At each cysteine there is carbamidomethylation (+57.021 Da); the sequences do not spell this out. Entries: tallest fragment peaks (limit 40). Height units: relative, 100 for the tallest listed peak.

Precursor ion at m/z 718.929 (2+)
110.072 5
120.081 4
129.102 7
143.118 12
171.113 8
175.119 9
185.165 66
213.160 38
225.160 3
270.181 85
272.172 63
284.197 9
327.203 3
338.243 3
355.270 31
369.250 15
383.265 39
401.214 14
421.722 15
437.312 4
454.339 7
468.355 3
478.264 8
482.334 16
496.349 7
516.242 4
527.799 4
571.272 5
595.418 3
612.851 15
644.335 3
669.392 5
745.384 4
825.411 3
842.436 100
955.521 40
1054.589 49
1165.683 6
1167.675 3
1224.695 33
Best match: VIGIVLPTKDEPR [99%]
Modified residues: none
Formula: C65H113N17O19
Calculated mass: 1435.8399 Da
Explained intensity: 93%
Protein's organism: Coprothermobacter proteolyticus
Measured neutral mass: 1435.843 Da
Order taken from the database: none
Fragment ions: 175.119 -> y1, 272.172 -> y2, 401.214 -> y3, 516.242 -> y4, 644.335 -> y5, 745.384 -> y6, 842.436 -> y7, 421.722 -> y7++, 955.521 -> y8, 478.264 -> y8++, 1054.589 -> y9, 527.799 -> y9++, 1167.675 -> y10, 1224.695 -> y11, 612.851 -> y11++, 669.392 -> y12++, 213.160 -> b2, 270.181 -> b3, 383.265 -> b4, 482.334 -> b5, 595.418 -> b6, 1165.683 -> b11, 825.411 -> y7-NH3, 185.165 -> a2, 355.270 -> a4, 454.339 -> a5, 143.118 -> internal IG-CO, 171.113 -> internal IG, 284.197 -> internal IGI, 327.203 -> internal PTK, 571.272 -> internal PTKDE

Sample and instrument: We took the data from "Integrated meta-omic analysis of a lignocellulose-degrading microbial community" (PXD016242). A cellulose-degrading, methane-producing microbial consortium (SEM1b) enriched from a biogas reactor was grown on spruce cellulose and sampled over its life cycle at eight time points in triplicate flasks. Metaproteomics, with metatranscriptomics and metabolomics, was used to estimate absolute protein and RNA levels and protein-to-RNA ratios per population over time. Recorded for this sample: organism: SEM1b microbial consortium (Ruminiclostridium thermocellum, Coprothermobacter proteolyticus, Methanothermobacter thermautotrophicus and others); material: cells from culture; medium: spruce cellulose medium; time: 38 h. The protein sample was treated with trypsin for digestion. Spectra were recorded on Q Exactive using HCD fragmentation.